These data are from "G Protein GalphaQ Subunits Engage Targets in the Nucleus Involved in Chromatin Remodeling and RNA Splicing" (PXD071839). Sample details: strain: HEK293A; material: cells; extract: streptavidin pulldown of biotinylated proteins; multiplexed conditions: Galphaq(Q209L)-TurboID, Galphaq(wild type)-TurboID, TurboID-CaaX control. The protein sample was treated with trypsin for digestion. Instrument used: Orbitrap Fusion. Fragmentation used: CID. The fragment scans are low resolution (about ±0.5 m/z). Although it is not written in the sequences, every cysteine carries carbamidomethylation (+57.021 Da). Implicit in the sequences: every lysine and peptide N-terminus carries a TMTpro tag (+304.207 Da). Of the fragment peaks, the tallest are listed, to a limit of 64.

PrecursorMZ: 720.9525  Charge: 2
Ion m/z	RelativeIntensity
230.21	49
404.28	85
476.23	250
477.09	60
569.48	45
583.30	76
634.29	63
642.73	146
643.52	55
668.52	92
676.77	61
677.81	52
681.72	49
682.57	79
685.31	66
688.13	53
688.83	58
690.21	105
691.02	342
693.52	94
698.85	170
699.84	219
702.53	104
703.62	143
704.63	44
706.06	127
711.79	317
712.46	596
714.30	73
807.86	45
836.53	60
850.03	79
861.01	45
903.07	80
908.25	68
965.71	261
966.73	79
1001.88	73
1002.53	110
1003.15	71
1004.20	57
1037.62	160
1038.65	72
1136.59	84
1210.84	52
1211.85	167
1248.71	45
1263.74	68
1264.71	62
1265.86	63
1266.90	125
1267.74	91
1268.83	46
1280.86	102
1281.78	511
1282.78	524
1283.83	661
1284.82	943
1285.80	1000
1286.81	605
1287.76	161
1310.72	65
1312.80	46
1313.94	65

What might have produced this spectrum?
VKESITR (0.90)

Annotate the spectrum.
y4	476.23
y6	1037.62
b1	404.28
b2	836.53
b3	965.71
b6	1266.90
b6-H2O	1248.71
parent-H2O 2+	711.79
y4 13C	477.09
b3 13C	966.73
y6 13C	1038.65
b6 13C	1267.74

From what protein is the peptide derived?
Filamin-A (FLNA, P21333), residues 2140 to 2146; it is shared, with other genes numbering 1.

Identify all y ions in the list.
y4 and y6.

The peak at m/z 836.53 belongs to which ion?
Peak at m/z 836.53, assigned b2: the first 2 residues (VK), charge 1+.